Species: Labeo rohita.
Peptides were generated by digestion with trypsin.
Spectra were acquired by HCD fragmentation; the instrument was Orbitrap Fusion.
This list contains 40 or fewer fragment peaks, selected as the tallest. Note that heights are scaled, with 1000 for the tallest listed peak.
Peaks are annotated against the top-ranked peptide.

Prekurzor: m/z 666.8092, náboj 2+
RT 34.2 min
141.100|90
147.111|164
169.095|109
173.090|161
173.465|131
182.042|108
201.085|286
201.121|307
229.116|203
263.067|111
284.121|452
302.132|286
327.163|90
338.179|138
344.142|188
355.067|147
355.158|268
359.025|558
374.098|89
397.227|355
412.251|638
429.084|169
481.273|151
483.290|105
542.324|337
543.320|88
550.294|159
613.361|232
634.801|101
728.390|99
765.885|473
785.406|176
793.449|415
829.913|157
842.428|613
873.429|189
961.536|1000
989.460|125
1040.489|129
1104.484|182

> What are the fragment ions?
147.111 = y1, 201.121 = a2, 229.116 = b2, 284.121 = int DAP, 344.142 = b3, 542.324 = y5, 613.361 = y6, 634.801 = precursor-CH4SO^2, 728.390 = y7, 785.406 = y8, 842.428 = y9, 989.460 = y10, 1040.489 = y11-CH4SO, 1104.484 = y11

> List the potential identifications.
{"VEDM(ox)GGDAPNALK": "99%"}
Likely also present: AETAPAPAAAAPPAK, charge 2, m/z 667.36; its peaks: 201.085 = b2, 302.132 = b3, 412.251 = y4, 483.290 = y5, 793.449 = y9, 961.536 = y11